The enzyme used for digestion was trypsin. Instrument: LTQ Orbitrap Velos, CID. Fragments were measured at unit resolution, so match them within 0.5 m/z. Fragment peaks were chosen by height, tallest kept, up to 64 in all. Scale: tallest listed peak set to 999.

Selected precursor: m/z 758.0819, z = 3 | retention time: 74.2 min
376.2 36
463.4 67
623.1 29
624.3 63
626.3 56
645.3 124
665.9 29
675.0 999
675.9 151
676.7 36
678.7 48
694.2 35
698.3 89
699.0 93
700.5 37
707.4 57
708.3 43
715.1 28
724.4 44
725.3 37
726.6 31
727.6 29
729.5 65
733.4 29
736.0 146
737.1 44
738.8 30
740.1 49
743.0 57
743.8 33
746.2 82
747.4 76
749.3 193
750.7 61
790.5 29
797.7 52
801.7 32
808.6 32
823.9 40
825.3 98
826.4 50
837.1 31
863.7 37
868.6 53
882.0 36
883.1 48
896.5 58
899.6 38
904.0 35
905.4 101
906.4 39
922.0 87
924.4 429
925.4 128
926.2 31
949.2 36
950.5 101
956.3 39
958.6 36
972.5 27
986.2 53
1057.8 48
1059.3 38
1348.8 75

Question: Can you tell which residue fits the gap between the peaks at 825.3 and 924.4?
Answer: Gap of 99.1 observed, consistent with residue mass 99.1 for valine (V).

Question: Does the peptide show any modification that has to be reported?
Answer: Yes, the peptide carries acetylation on the N-terminus and a TMT 6/10/11-plex tag on K20.

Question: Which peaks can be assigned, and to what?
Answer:
376.2	y1
463.4	y2
626.3	b6
675.0	y11++
724.4	y12++
746.2	b15-H2O++
823.9	y14++
825.3	b8
826.4	b8 13C
905.4	b18++
922.0	y16++
924.4	b9
925.4	b9 13C
950.5	y17++
986.2	y18++
1348.8	y11

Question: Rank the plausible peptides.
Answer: [Acetyl]-MQAGPVQAVPPPPPVATESK[TMT6plex], 99%